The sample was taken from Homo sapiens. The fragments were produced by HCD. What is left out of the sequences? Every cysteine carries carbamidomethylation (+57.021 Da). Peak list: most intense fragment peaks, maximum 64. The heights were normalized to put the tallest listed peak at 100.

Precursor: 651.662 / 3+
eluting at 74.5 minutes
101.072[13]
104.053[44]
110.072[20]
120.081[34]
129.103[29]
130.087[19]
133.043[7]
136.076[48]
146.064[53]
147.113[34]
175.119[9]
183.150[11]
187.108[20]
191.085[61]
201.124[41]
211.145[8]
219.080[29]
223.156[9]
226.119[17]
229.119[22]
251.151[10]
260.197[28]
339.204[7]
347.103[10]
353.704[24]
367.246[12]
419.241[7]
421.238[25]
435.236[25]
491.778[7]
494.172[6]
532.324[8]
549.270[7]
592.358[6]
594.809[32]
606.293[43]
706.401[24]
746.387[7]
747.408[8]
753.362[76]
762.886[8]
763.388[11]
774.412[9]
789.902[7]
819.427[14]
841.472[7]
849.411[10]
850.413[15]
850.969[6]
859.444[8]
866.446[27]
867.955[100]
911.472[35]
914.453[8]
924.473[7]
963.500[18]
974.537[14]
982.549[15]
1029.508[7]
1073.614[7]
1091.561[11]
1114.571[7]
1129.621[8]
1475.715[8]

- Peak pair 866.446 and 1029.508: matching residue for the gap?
  Peak-to-peak difference 163.062; matches tyrosine (Y), residue mass 163.063.

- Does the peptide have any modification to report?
  Negative.

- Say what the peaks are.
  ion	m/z
y_1 +K	147.11
y_2 +L	260.20
y_4 +CE	549.27
y_5 +G	606.29
y_6 +F	753.36
y_7 +L	866.45
y_8 +Y	1029.51
y_12(2+)	762.89
y_13(2+) +L	819.43
y_14(2+) +P	867.96
y_15(2+) +S	911.47
b_2 +MS	219.08
b_8	924.47
y_1-H2O	129.10
y_1-NH3	130.09
y_14-NH3(2+)	859.44
a_2	191.09
PL-CO internal	183.15
PL internal	211.15
PQ internal	226.12
GCE internal	347.10
PLR internal	367.25
FGCE internal	494.17
PLRPQ internal	592.36
PLRPQN internal	706.40
immonium Q	101.07
immonium M	104.05
immonium F	120.08
immonium C(cam)	133.04
immonium Y	136.08
y_12(2+)+i	763.39

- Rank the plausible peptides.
  #1 MSPLRPQNYLFGCELK (0.99)

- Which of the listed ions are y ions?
  y1, y2, y4, y5, y6, y7, y8, y12, y13, y14 and y15.